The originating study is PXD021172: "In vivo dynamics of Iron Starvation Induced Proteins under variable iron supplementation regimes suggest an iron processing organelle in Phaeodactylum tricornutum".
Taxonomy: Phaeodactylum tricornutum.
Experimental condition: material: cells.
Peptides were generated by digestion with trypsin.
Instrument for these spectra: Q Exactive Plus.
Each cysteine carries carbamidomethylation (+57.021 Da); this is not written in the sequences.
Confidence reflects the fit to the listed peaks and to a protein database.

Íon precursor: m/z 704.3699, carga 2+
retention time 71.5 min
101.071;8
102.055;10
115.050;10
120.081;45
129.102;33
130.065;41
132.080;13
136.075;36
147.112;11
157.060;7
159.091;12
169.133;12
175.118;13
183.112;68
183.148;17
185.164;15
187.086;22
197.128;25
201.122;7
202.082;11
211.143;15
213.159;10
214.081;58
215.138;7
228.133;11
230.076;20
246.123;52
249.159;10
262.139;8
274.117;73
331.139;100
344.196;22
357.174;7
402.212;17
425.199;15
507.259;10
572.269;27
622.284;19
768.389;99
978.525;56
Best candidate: SWGVPIPVFYDK
Match confidence: confident
PTMs: none | Molecular formula: C70H98N14O17 | Theoretical neutral mass: 1406.7234 Da | Mass error: +1.3 ppm | Bond coverage: 8 of 11 | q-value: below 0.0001 | Source protein: isoleucine--tRNA ligase (PTTT1_LOCUS362, A0A8J9WZV3) | Residues whose order the peaks leave open: S1-W2, P5-I6, P7-V8
Ions assigned: 147.112 -> y1+ | 262.139 -> y2+ | 425.199 -> y3+ | 572.269 -> y4+ | 768.389 -> y6+ | 978.525 -> y8+ | 274.117 -> b2+ | 331.139 -> b3+ | 129.102 -> y1-H2O+ | 246.123 -> a2+ | 169.133 -> int. VP-CO | 183.148 -> int. PI-CO | 197.128 -> int. VP | 211.143 -> int. PI | 344.196 -> int. PVF | 507.259 -> int. PVFY | 622.284 -> int. PVFYD | 120.081 -> immonium F | 136.075 -> immonium Y | 159.091 -> immonium W